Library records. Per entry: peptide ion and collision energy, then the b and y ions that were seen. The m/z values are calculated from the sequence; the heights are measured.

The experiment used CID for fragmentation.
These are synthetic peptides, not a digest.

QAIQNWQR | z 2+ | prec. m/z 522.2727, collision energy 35
175.119	31	y1
303.178	38	y2
313.187	31	b3
366.183	46	y5++
422.725	31	y6++
458.243	31	y7++
489.257	85	y3
603.300	100	y4
731.358	46	y5
741.368	8	b6
844.442	31	y6
869.426	15	b7
915.480	15	y7

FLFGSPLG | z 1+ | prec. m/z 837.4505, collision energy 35
261.160	3	b2
286.176	47	y3
373.208	11	y4
408.228	3	b3
430.230	10	y5
465.250	2	b4
552.282	100	b5
577.298	53	y6
649.334	11	b6
690.382	2	y7
762.419	68	b7

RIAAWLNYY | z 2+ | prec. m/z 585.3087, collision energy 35
182.081	5	y1
341.230	3	b3
345.145	15	y2
356.219	1	b6++
412.267	8	b4
413.240	7	b7++
459.187	9	y3
494.772	100	b8++
572.271	14	y4
598.346	25	b5
711.430	21	b6
758.351	5	y5
825.473	37	b7
829.388	3	y6
900.425	1	y7
988.536	31	b8

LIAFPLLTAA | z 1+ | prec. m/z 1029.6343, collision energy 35
445.281	2	b4
488.308	2	y5
542.334	9	b5
585.361	43	y6
655.418	26	b6
732.429	17	y7
768.502	49	b7
803.466	13	y8
869.549	33	b8
916.550	10	y9
940.587	100	b9

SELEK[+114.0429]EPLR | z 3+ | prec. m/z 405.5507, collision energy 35
175.119	4	y1
193.132	12	y3++
217.082	24	b2
257.653	2	y4++
288.203	4	y2
330.166	7	b3
351.177	7	b5++
378.722	20	y5++
385.256	62	y3
415.698	8	b6++
443.243	8	y6++
459.209	12	b4
464.225	1	b7++
499.785	100	y7++
514.298	16	y4
520.767	2	b8++
564.306	3	y8++
701.346	2	b5
830.389	3	b6

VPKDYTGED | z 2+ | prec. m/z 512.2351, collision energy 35
197.128	3	b2
320.109	2	y3
325.223	2	b3
381.195	3	b7++
414.175	2	y7++
421.157	6	y4
440.250	3	b4
445.716	25	b8++
462.701	100	y8++
584.220	2	y5
603.314	5	b5
699.247	2	y6
704.361	10	b6
761.383	6	b7
827.342	17	y7
890.425	9	b8
924.395	21	y8

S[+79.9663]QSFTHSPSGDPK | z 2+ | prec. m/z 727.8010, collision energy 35
244.166	79	y2
296.064	2	b2
383.096	1	b3
412.698	5	y8++
416.214	1	y4
536.757	2	y10++
580.273	19	y11++
600.299	11	y6
606.222	2	b11++
631.212	2	b5
644.302	17	y12++
654.748	5	b12++
687.331	16	y7
768.271	5	b6
824.390	8	y8
855.303	6	b7
925.437	7	y9
1072.506	4	y10
1096.410	5	b10
1159.538	2	y11
1211.437	100	b11

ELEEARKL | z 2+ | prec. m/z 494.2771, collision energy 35
243.134	20	b2
244.171	20	y4++
260.197	20	y2
308.692	20	y5++
364.682	40	b6++
372.177	10	b3
373.214	40	y6++
416.298	20	y3
428.730	100	b7++
429.756	80	y7++
487.335	70	y4
616.378	70	y5
728.357	20	b6
745.420	90	y6
858.504	20	y7

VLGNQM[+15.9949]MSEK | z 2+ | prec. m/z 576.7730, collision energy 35
213.160	15	b2
270.181	3	b3
276.155	1	y2
363.187	10	y3
384.224	3	b4
385.165	2	y6++
442.186	1	y7++
470.697	22	y8++
512.283	5	b5
527.239	32	y9++
641.263	15	y5
769.322	9	y6
790.359	4	b7
877.391	8	b8
883.365	9	y7
940.386	100	y8
1006.433	4	b9
1053.470	2	y9

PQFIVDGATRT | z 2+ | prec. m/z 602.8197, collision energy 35
226.119	35	b2
276.167	4	y2
360.188	2	y7++
373.187	45	b3
377.214	6	y3
416.730	4	y8++
448.251	8	y4
486.271	43	b4
490.264	10	y9++
505.273	49	y5
543.291	54	b10++
554.293	8	y10++
585.340	100	b5
620.300	61	y6
700.366	25	b6
719.368	66	y7
757.388	4	b7
828.425	5	b8
832.452	45	y8
929.473	1	b9
979.521	90	y9
1085.574	2	b10
1107.579	5	y10

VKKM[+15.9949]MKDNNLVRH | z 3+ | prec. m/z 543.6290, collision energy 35
228.171	6	b2
312.178	4	y2
376.712	4	y6++
381.722	4	b6++
411.246	16	y3
434.225	3	y7++
439.235	5	b7++
496.257	6	b8++
498.273	100	y8++
524.330	8	y4
553.278	3	b9++
563.793	4	y9++
609.820	11	b10++
634.341	2	b5
637.311	21	y10++
638.373	10	y5
659.354	2	b11++
701.358	83	y11++
737.405	13	b12++
752.416	5	y6
762.436	1	b6
765.406	4	y12++
867.443	3	y7
877.463	3	b7

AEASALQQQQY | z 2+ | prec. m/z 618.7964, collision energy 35
182.081	4	y1
201.087	6	b2
272.124	12	b3
310.140	13	y2
359.156	10	b4
430.193	17	b5
438.198	18	y3
543.277	94	b6
566.257	57	y4
671.336	59	b7
694.315	100	y5
799.394	27	b8
807.400	29	y6
878.437	17	y7
927.453	23	b9
965.469	15	y8
1036.506	1	y9
1055.512	31	b10